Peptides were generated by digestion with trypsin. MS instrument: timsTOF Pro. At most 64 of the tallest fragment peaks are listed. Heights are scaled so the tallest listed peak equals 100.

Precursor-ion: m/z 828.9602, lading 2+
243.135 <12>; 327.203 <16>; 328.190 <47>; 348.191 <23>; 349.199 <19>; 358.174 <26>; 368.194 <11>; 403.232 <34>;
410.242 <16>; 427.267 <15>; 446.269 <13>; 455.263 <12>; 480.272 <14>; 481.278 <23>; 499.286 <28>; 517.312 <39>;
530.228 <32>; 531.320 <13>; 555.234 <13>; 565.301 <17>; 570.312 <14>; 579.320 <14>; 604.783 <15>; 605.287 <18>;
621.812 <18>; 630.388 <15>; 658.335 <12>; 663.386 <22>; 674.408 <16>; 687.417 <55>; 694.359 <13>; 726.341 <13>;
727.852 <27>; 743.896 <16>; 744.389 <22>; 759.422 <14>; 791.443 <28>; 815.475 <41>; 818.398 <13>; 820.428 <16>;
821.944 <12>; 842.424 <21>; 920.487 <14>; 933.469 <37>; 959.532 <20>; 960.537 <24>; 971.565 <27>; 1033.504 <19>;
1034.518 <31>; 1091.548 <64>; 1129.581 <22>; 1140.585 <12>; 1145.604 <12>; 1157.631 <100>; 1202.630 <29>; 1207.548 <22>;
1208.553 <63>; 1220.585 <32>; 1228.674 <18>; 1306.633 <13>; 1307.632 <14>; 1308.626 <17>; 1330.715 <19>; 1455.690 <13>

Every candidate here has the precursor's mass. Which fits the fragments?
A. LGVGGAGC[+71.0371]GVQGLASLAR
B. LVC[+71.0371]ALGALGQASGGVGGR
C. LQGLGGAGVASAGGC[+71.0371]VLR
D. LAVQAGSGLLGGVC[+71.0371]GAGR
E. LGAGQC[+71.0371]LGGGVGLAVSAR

It is A, LGVGGAGC[+71.0371]GVQGLASLAR. Series b and y, matched ions: 14 for A, 0 for B, 0 for C, 0 for D and 1 for E.

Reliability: high, 90%
Marked peaks: b(4)+ (327.203) | a(6)+ (427.267) | y(4)+ (446.269) | b(6)+ (455.263) | y(5)+ (517.312) | y(6)+ (630.388) | y(7)+ (687.417) | y(15)++ (694.359) | y(16)++ (743.896) | y(8)+ (815.475) | prec-NH3++ (820.428) | b(10)+ (842.424) | y(10)+ (971.565) | b(13)+ (1140.585) | y(11)+ (1145.604) | y(12)+ (1202.630)